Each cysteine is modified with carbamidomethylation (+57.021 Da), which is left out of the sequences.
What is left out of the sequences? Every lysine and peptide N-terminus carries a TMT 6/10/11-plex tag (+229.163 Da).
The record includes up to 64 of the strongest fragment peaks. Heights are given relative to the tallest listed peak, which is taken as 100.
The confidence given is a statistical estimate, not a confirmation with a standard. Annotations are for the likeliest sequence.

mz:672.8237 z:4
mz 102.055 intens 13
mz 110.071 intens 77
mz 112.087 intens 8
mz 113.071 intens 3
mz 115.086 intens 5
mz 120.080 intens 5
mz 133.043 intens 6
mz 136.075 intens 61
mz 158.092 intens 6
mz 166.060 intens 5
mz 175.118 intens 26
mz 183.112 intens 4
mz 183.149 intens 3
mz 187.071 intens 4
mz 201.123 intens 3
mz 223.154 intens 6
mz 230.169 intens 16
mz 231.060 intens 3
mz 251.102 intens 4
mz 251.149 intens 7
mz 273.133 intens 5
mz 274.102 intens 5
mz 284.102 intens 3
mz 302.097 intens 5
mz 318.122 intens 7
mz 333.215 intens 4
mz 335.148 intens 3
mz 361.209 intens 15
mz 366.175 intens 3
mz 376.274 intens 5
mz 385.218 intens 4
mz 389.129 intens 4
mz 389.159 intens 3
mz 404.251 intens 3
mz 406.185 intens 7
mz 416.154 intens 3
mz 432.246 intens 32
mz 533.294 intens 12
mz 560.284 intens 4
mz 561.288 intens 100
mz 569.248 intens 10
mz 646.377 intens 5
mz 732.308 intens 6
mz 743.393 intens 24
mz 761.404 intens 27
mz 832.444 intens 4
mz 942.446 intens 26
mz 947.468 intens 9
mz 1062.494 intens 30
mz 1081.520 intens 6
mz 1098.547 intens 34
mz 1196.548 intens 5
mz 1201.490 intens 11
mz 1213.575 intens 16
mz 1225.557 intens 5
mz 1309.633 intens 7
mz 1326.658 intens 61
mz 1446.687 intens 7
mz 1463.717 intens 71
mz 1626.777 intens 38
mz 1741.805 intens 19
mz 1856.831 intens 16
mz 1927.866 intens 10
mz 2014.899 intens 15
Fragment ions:
- immonium E, 102.055
- immonium H, 110.071
- immonium R-NH3, 112.087
- immonium C(cam), 133.043
- immonium Y, 136.075
- y1-NH3, 158.092
- y1, 175.118
- internal-LS-H2O, 183.112
- internal-AD, 187.071
- internal-LS, 201.123
- internal-HL-CO, 223.154
- tag ion, 230.169
- internal-DD, 231.060
- internal-HL, 251.149
- internal-SAD, 274.102
- internal-ADD, 302.097
- y2-NH3, 318.122
- a1, 333.215
- y2, 335.148
- b1, 361.209
- internal-HLD, 366.175
- internal-LDR, 385.218
- internal-SADD, 389.129
- y3-NH3, 389.159
- a2, 404.251
- y3, 406.185
- internal-DYH, 416.154
- b2, 432.246
- a3, 533.294
- b3, 561.288
- y4, 569.248
- y5, 732.308
- b5-H2O, 743.393
- b5, 761.404
- b6, 832.444
- y7, 942.446
- b7, 947.468
- b8, 1062.494
- y8-NH3, 1081.520
- y8, 1098.547
- y9-NH3, 1196.548
- y9, 1213.575
- b9, 1225.557
- y10-NH3, 1309.633
- y10, 1326.658
- y11-NH3, 1446.687
- y11, 1463.717
- y12, 1626.777
- y13, 1741.805
- y14, 1856.831
- y15, 1927.866
- y16, 2014.899
Sequence: MAELSADDYHLDRPLYYACR, very strong, 99%
Mods: only the fixed ones
Formula: C115[13C]4H179N30[15N]O36S2
Precursor mass error: -0.7 ppm
Cleavages seen: 18 of 19
Protein's organism: Nematostella vectensis
Order taken from the database: P14-L15

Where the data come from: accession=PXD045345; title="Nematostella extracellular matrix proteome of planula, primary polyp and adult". The biological material was derived from Nematostella vectensis. Conditions of this sample: material: decellularized mesoglea (extracellular matrix). Digestion protease: trypsin. Instrument of acquisition: Q Exactive.